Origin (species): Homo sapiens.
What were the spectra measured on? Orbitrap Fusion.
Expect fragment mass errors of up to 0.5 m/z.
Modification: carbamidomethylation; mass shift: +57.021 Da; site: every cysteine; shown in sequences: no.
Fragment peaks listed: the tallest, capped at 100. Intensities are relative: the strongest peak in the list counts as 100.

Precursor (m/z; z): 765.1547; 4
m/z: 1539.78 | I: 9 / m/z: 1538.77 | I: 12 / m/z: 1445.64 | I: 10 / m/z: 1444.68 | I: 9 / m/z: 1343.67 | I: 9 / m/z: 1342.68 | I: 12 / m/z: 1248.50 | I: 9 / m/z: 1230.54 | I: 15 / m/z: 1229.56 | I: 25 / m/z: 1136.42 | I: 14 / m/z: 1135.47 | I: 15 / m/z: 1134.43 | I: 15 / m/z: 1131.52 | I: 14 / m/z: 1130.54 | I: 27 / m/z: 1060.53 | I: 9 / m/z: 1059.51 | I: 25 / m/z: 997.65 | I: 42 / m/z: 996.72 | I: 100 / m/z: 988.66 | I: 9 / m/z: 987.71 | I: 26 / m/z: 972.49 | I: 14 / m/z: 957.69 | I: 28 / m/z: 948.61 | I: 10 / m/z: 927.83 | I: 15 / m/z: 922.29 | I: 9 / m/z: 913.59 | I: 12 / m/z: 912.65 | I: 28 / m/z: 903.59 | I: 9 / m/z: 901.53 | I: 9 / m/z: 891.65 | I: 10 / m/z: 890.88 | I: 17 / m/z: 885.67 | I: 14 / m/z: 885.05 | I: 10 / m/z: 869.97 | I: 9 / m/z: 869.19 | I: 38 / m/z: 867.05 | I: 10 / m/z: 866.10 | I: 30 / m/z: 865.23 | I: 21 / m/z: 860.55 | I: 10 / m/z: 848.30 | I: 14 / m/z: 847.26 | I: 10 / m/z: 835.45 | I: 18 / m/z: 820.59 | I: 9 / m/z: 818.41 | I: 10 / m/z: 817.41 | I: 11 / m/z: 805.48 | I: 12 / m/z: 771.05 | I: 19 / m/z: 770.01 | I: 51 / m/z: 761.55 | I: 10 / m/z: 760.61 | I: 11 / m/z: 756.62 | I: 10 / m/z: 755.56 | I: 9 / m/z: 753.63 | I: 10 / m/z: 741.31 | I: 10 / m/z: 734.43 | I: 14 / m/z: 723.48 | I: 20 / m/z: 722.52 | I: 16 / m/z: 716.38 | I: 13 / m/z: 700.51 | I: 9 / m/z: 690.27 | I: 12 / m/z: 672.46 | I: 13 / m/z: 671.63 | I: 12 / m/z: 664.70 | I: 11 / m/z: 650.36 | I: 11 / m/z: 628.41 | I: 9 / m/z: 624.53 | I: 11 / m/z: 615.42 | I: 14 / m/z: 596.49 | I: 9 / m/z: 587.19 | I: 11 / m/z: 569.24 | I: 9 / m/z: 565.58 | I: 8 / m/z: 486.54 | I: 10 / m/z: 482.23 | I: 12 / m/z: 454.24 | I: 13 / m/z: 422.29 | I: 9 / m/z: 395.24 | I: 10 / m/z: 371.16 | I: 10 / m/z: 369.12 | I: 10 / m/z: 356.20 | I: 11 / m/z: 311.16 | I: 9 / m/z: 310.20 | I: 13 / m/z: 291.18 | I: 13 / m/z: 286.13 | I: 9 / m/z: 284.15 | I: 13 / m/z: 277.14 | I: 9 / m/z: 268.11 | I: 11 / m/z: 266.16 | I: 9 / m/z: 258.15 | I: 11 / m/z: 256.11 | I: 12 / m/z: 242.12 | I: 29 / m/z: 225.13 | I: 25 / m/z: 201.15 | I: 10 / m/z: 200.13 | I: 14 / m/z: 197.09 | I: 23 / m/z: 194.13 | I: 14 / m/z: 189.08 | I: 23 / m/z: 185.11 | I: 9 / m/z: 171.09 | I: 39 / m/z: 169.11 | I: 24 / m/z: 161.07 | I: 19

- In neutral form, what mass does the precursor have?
  3056.590 Da, from (m/z − 1.00728) × 4.

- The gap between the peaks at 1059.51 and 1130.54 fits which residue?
  The spacing comes out at 71.03. That corresponds to alanine (A), residue mass 71.04.

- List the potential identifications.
  STAQQELDGK(+8)PASPTPVIVASHTANK(+8)EEK(+8) (prob. 0.99)

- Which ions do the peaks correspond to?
  y(19)++ at 996.72, y(14)++ at 770.01, b(2)-H2O+ at 171.09, y(16)++ at 869.19, b(3)-H2O+ at 242.12, y(17)++ at 912.65, y(10)+ at 1130.54, y(11)+ at 1229.56, y(9)+ at 1059.51, b(2)+ at 189.08, a(2)+ at 161.07, y(7)+ at 835.45, y(11)+ isotope at 1230.54, y(6)+ at 734.43, y(8)+ at 972.49, y(10)+ isotope at 1131.52, y(11)++ at 615.42, y(6)-H2O+ at 716.38, y(2)+ at 284.15, y(12)+ at 1342.68, y(14)+ at 1538.77, y(7)-H2O+ at 817.41, b(7)-NH3+ at 741.31, b(4)-NH3+ at 371.16, y(2)-H2O+ at 266.16, y(14)+ isotope at 1539.78, y(9)+ isotope at 1060.53, y(12)+ isotope at 1343.67, y(15)++ at 820.59

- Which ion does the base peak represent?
  m/z 996.72 is y(19)++: the last 19 residues (PASPTPVIVASHTANKEEK), charge 2+.